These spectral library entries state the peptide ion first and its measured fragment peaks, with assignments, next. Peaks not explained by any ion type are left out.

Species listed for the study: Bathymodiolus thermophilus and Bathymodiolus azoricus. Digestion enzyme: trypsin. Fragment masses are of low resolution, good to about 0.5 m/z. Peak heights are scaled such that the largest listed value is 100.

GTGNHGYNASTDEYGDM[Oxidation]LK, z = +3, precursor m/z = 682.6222
[544.4,16] = y9++
[579.3,91] = y5
[580.3,21] = y5 M+1
[587.8,19] = y10++
[588.6,63] = b12++
[644.2,60] = b13-H2O++ or b13-NH3++
[653.1,100] = b13++
[725.6,54] = b14-H2O++ or b14-NH3++
[734.5,68] = b14++
[742.3,89] = y6
[743.5,19] = y6 M+1
[871.4,32] = y7
[893.9,13] = b17++
[950.4,33] = b18++
[959.5,16] = b10
[986.4,32] = y8
[987.5,16] = y8 M+1
[1087.4,19] = y9
Certainty: near certain, 99%

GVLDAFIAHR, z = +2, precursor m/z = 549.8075
[175.1,10] = y1
[312.3,20] = y2
[357.7,15] = y6++
[383.3,49] = y3
[385.3,7] = b4
[428.3,8] = a5
[456.3,8] = b5
[472.1,100] = y8++
[496.4,40] = y4
[497.5,5] = y4 M+1
[603.5,8] = b6
[643.4,50] = y5
[644.5,12] = y5 M+1
[714.5,42] = y6
[715.4,11] = y6 M+1
[787.4,10] = b8
[829.5,38] = y7
[830.4,14] = y7 M+1
[942.6,15] = y8
[943.6,8] = y8 M+1
Certainty: near certain, 99%

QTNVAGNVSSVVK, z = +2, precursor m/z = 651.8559
[425.3,3] = b4-H2O
[426.2,8] = b4-NH3
[432.4,3] = y4
[443.2,3] = b4
[497.4,5] = b5-NH3
[514.3,3] = b5
[519.4,4] = y5
[537.5,3] = y11++
[618.5,7] = y6
[619.6,2] = y6 M+1
[643.1,100] = precursor-H2O++
[732.5,3] = y7
[767.5,5] = b8-NH3
[789.5,19] = y8
[790.5,3] = y8 M+1
[854.4,3] = b9-NH3
[860.4,25] = y9
[861.6,5] = y9 M+1
[1073.5,3] = y11
Certainty: near certain, 99%

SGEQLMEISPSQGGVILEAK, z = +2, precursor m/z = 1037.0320
[347.4,2] = y3
[460.3,5] = y4
[515.2,3] = b5
[628.1,3] = b6-H2O
[646.4,4] = b6
[729.5,2] = y7
[757.3,7] = b7-H2O
[775.3,9] = b7
[786.4,8] = y8
[870.4,12] = b8-H2O
[888.4,50] = b8
[914.5,2] = y9
[957.3,12] = b9-H2O
[958.2,2] = b9-H2O M+1
[975.4,35] = b9
[1001.5,3] = y10
[1098.6,73] = y11
[1185.5,100] = y12
[1186.6,2] = y12 M+1
[1287.6,6] = b12
[1298.7,25] = y13
[1401.5,2] = b14
[1427.9,12] = y14
[1482.7,2] = b15-H2O
[1500.5,9] = b15
[1613.5,18] = b16
[1671.7,2] = y16
[1726.7,10] = b17
[1855.7,13] = b18
Certainty: near certain, 99%